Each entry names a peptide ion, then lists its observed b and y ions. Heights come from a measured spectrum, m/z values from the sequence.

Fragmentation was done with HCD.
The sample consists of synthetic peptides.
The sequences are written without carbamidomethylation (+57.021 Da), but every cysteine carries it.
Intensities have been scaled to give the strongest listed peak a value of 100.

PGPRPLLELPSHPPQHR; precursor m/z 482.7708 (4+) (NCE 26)
1) 317.675: I = 100 y5^2
2) 478.246: I = 100 y8^2
3) 634.342: I = 74 y5
4) 611.008: I = 72 y16^3
5) 592.001: I = 70 y15^3
6) 430.753: I = 36 b8^2
7) 534.789: I = 32 y9^2
8) 860.499: I = 31 b8
9) 599.310: I = 30 y10^2
10) 537.289: I = 25 y4
11) 175.119: I = 24 y1
12) 366.232: I = 22 b7^2
13) 647.867: I = 17 b12^2
14) 155.081: I = 17 b2
15) 309.690: I = 16 b6^2
16) 386.204: I = 16 y6^2
17) 618.372: I = 16 b6
18) 319.167: I = 14 y8^3
19) 487.295: I = 14 b9^2
20) 973.583: I = 7 b9
21) 731.456: I = 7 b7
22) 655.852: I = 6 y11^2
23) 440.236: I = 6 y3
24) 432.247: I = 5 b12^3
25) 585.321: I = 5 b16^3

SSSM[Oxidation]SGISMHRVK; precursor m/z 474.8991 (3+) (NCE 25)
1) 624.813: I = 100 y11^2
2) 507.779: I = 28 y9^2
3) 175.071: I = 22 b2
4) 581.297: I = 20 y10^2
5) 668.329: I = 19 y12^2
6) 464.263: I = 8 y8^2
7) 757.414: I = 5 y6
8) 539.341: I = 4 y4
9) 379.211: I = 3 y6^2
10) 147.113: I = 2 y1
11) 402.282: I = 1 y3
12) 670.382: I = 1 y5
13) 1014.551: I = 1 y9
14) 262.103: I = 1 b3
15) 246.181: I = 1 y2
16) 435.753: I = 1 y7^2
17) 270.174: I = 1 y4^2
18) 927.519: I = 1 y8
19) 409.139: I = 1 b4
20) 870.498: I = 1 y7
21) 638.792: I = 1 b12^2
22) 335.694: I = 1 y5^2

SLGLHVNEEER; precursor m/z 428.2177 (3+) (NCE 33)
1) 456.712: I = 100 y7^2
2) 676.290: I = 72 y5
3) 775.358: I = 72 y6
4) 541.765: I = 50 y9^2
5) 304.162: I = 25 y2
6) 201.123: I = 17 b2
7) 175.119: I = 16 y1
8) 912.417: I = 15 y7
9) 562.247: I = 9 y4
10) 433.204: I = 9 y3
11) 598.307: I = 8 y10^2
12) 513.254: I = 6 y8^2
13) 258.145: I = 2 b3
14) 508.288: I = 1 b5

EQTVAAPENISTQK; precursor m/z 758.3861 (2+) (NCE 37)
1) 916.473: I = 100 y8
2) 463.251: I = 56 y4
3) 258.108: I = 39 b2
4) 1058.548: I = 36 y10
5) 987.511: I = 35 y9
6) 690.378: I = 23 y6
7) 576.335: I = 23 y5
8) 376.219: I = 19 y3
9) 359.156: I = 17 b3
10) 275.171: I = 9 y2
11) 1258.664: I = 9 y12
12) 458.740: I = 9 y8^2
13) 819.421: I = 7 y7
14) 147.113: I = 7 y1
15) 1157.616: I = 6 y11

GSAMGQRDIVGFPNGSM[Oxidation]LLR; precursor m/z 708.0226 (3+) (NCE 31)
1) 452.239: I = 100 y8^2
2) 903.472: I = 89 y8
3) 1072.520: I = 40 b11
4) 1219.589: I = 40 b12
5) 806.419: I = 28 y7
6) 916.431: I = 19 b9
7) 692.376: I = 18 y6
8) 888.465: I = 17 y16^2
9) 1107.562: I = 15 y10
10) 1015.499: I = 14 b10
11) 803.346: I = 14 b8
12) 175.119: I = 14 y1
13) 525.774: I = 8 y9^2
14) 989.503: I = 6 y18^2
15) 635.354: I = 4 y5
16) 1050.540: I = 4 y9
17) 402.177: I = 4 b8^2
18) 288.203: I = 4 y2
19) 401.287: I = 3 y3
20) 953.985: I = 3 y17^2
21) 216.098: I = 3 b3
22) 536.764: I = 3 b11^2
23) 688.320: I = 3 b7
24) 145.061: I = 3 b2
25) 458.719: I = 3 b9^2
26) 347.138: I = 2 b4
27) 548.323: I = 2 y4

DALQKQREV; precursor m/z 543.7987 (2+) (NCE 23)
1) 486.285: I = 100 y8^2
2) 450.767: I = 82 y7^2
3) 659.383: I = 81 y5
4) 485.259: I = 77 b8^2
5) 531.289: I = 66 y4
6) 787.442: I = 53 y6
7) 300.155: I = 31 b3
8) 428.214: I = 27 b4
9) 187.071: I = 25 b2
10) 420.738: I = 24 b7^2
11) 394.225: I = 23 y6^2
12) 403.230: I = 23 y3
13) 684.367: I = 13 b6

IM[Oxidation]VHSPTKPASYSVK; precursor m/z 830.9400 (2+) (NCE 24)
1) 1077.594: I = 100 y10
2) 584.286: I = 76 b5
3) 1164.626: I = 70 y11
4) 757.887: I = 65 b14^2
5) 497.254: I = 54 b4
6) 700.880: I = 47 y13^2
7) 1301.685: I = 30 y12
8) 751.398: I = 28 y7
9) 708.353: I = 24 b13^2
10) 651.346: I = 23 y12^2
11) 910.482: I = 20 b8
12) 1328.667: I = 20 b12
13) 333.213: I = 18 y3
14) 774.398: I = 18 y14^2
15) 261.127: I = 16 b2
16) 782.387: I = 15 b7
17) 360.195: I = 14 b3
18) 1400.753: I = 13 y13
19) 246.181: I = 11 y2

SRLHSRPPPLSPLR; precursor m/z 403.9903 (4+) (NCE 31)
1) 385.256: I = 100 y3
2) 311.179: I = 94 b8^3
3) 472.288: I = 89 y4
4) 571.333: I = 55 b10^2
5) 278.828: I = 38 b7^3
6) 175.119: I = 34 y1
7) 417.738: I = 33 b7^2
8) 193.132: I = 25 y3^2
9) 288.203: I = 20 y2
10) 343.530: I = 19 b9^3
11) 585.372: I = 16 y5
12) 369.212: I = 12 b6^2
13) 466.265: I = 12 b8^2
14) 514.791: I = 9 b9^2
15) 247.645: I = 9 b4^2
16) 614.849: I = 7 b11^2
17) 236.648: I = 4 y4^2
18) 244.140: I = 4 b2
19) 560.335: I = 3 y10^2
20) 682.425: I = 3 y6
21) 494.283: I = 3 b4
22) 737.417: I = 2 b6
23) 357.224: I = 1 b3
24) 291.161: I = 1 b5^2
25) 628.865: I = 1 y11^2
26) 381.224: I = 1 b10^3
27) 246.477: I = 1 b6^3

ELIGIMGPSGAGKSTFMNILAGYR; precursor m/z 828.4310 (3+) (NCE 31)
1) 979.485: I = 100 y19^2
2) 913.965: I = 97 y18^2
3) 243.134: I = 82 b2
4) 1064.537: I = 61 y21^2
5) 885.454: I = 52 y17^2
6) 413.239: I = 43 b4
7) 579.325: I = 32 y5
8) 1272.641: I = 24 y11
9) 466.241: I = 23 y4
10) 1121.080: I = 19 y22^2
11) 937.492: I = 18 y8
12) 806.452: I = 18 y7
13) 1084.561: I = 12 y9
14) 526.324: I = 12 b5
15) 1457.757: I = 11 y13
16) 1036.027: I = 11 y20^2
17) 1185.609: I = 11 y10
18) 692.409: I = 10 y6
19) 793.411: I = 9 y15^2
20) 175.119: I = 9 y1
21) 356.218: I = 8 b3
22) 729.382: I = 8 y13^2
23) 836.927: I = 6 y16^2
24) 764.901: I = 4 y14^2
25) 700.871: I = 3 y12^2
26) 1585.816: I = 3 y15
27) 1400.735: I = 3 y12
28) 896.442: I = 3 b18^2
29) 657.364: I = 2 b6
30) 1672.848: I = 2 y16

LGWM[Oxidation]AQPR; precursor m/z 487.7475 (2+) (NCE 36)
1) 471.267: I = 100 y4
2) 618.303: I = 75 y5
3) 272.172: I = 52 y2
4) 861.404: I = 28 y7
5) 400.230: I = 20 y3
6) 175.119: I = 13 y1
7) 357.192: I = 10 b3
8) 171.113: I = 8 b2
9) 804.382: I = 8 y6
10) 504.228: I = 4 b4
11) 402.695: I = 3 y6^2
12) 309.655: I = 1 y5^2
13) 575.265: I = 1 b5

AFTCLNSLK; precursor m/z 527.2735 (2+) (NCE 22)
1) 835.434: I = 100 y7
2) 418.221: I = 54 y7^2
3) 219.113: I = 38 b2
4) 734.387: I = 25 y6
5) 491.755: I = 17 y8^2
6) 574.356: I = 11 y5
7) 320.160: I = 10 b3
8) 461.272: I = 8 y4
9) 147.113: I = 5 y1
10) 347.229: I = 4 y3
11) 982.503: I = 2 y8
12) 260.197: I = 2 y2
13) 707.318: I = 2 b6
14) 593.275: I = 2 b5
15) 480.191: I = 1 b4
16) 907.434: I = 1 b8
17) 367.697: I = 1 y6^2

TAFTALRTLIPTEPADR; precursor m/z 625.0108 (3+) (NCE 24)
1) 393.193: I = 100 y7^2
2) 785.379: I = 98 y7
3) 850.970: I = 43 y15^2
4) 1088.646: I = 41 b10
5) 777.436: I = 28 y14^2
6) 975.562: I = 27 b9
7) 458.236: I = 20 y4
8) 173.092: I = 19 b2
9) 488.285: I = 15 b9^2
10) 688.326: I = 12 y6
11) 726.912: I = 11 y13^2
12) 691.394: I = 10 y12^2
13) 862.478: I = 10 b8
14) 431.743: I = 8 b8^2
15) 587.278: I = 8 y5
16) 449.735: I = 7 y8^2
17) 175.119: I = 7 y1
18) 544.827: I = 6 b10^2
19) 898.463: I = 6 y8
20) 320.160: I = 5 b3
21) 761.430: I = 3 b7
22) 886.489: I = 3 y16^2
23) 421.208: I = 3 b4
24) 634.852: I = 2 y11^2
25) 605.329: I = 2 b6
26) 229.622: I = 2 y4^2
27) 381.219: I = 1 b7^2
28) 181.095: I = 1 y3^2